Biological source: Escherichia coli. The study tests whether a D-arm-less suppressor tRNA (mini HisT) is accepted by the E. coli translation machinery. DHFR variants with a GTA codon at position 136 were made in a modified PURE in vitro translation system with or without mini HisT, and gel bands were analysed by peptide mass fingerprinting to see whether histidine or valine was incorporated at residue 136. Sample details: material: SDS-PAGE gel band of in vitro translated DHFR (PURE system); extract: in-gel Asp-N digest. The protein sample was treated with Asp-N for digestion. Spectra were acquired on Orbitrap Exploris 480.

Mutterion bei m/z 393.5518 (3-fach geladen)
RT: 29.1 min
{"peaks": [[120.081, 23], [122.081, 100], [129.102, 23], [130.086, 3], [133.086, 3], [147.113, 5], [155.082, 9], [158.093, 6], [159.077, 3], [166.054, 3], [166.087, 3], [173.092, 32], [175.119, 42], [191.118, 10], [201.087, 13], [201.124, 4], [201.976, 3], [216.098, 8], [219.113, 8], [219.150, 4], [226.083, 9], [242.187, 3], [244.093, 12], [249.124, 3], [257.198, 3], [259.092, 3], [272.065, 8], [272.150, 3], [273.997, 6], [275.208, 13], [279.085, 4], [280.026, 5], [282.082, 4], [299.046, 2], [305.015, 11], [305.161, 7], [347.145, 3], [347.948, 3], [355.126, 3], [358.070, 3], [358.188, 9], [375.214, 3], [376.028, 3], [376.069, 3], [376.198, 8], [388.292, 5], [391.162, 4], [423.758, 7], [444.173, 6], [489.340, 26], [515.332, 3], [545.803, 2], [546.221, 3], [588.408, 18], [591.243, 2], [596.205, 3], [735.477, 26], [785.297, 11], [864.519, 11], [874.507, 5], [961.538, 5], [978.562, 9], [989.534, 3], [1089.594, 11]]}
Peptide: AENEFVTIKK (favoured, 65%); AENEFVTLKK (outside chance, 30%)
Neutral mass: 1177.634 Da
Identified fragments, assuming the first: 120.081 -> imm. F, 129.102 -> y1-H2O, 130.086 -> y1-NH3, 147.113 -> y1, 173.092 -> a2, 201.087 -> b2, 257.198 -> y2-H2O, 275.208 -> y2, 388.292 -> y3, 391.162 -> int NEF, 423.758 -> y7-H2O++, 444.173 -> b4, 489.340 -> y4, 588.408 -> y5, 591.243 -> b5, 735.477 -> y6, 864.519 -> y7, 961.538 -> y8-NH3, 978.562 -> y8, 1089.594 -> y9-H2O